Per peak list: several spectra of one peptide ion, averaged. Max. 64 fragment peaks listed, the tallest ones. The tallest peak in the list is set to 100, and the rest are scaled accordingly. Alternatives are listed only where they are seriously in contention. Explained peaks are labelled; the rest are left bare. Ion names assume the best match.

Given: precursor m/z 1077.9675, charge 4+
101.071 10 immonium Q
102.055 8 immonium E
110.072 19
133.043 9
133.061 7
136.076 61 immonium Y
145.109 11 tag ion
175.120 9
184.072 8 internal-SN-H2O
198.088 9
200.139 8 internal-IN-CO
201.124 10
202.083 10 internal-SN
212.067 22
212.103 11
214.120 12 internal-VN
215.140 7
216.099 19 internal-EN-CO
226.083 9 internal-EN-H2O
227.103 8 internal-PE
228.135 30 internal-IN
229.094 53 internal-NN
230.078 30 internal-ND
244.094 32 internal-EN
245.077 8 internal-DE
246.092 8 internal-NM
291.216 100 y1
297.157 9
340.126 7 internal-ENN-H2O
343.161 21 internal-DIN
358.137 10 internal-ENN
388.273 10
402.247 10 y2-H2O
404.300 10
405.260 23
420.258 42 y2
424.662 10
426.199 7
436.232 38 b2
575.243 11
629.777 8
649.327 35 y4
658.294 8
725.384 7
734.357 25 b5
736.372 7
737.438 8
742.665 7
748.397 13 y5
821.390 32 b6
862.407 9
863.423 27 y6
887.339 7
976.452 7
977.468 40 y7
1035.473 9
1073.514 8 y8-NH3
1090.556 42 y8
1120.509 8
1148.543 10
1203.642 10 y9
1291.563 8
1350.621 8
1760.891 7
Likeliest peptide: (itraq4)-YQPSNSPENNFNDM(ox)NNM(ox)DTDINENMIINDVNDEK(itraq4) (confidence 0.35) / (itraq4)-YQPSNSPENNFNDM(ox)NNMDTDINENM(ox)IINDVNDEK(itraq4) (confidence 0.25) / (itraq4)-YQPSNSPENNFNDMNNM(ox)DTDINENM(ox)IINDVNDEK(itraq4) (confidence 0.25)
The site of the modification is ambiguous.

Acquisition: The specimen is from Plasmodium falciparum. Fragmentation mode: HCD.